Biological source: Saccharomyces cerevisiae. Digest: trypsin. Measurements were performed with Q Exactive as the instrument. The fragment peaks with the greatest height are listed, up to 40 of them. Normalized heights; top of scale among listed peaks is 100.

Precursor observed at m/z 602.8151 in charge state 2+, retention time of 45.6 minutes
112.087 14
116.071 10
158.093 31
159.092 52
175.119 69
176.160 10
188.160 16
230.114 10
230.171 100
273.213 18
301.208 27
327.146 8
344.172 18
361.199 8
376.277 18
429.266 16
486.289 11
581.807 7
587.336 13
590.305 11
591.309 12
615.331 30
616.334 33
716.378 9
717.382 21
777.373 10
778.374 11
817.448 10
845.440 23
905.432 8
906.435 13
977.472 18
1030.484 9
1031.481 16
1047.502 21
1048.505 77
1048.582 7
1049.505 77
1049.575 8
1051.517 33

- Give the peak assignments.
  imm. R-NH3 at 112.087; y1-NH3+ at 158.093; imm. W at 159.092; y1+ at 175.119; cleaved tag at 230.171; a1+ at 273.213; b1+ at 301.208; y2-NH3+ at 344.172; y2+ at 361.199; b2+ at 429.266; b3+ at 486.289; a4+ at 587.336; y4+ at 590.305; b4+ at 615.331; b5+ at 716.378

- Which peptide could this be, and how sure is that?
  (tmt)-AQGETQWR
Est. probability: 99%
Close rivals: none

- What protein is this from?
  2-isopropylmalate synthase (LEU4, P06208), residues 385 to 392.

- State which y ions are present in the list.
  y1, y2 and y4.

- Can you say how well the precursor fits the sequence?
  The error is -3.5 ppm relative to the theoretical m/z of 602.8172.

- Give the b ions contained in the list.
  b1, b2, b3, b4 and b5.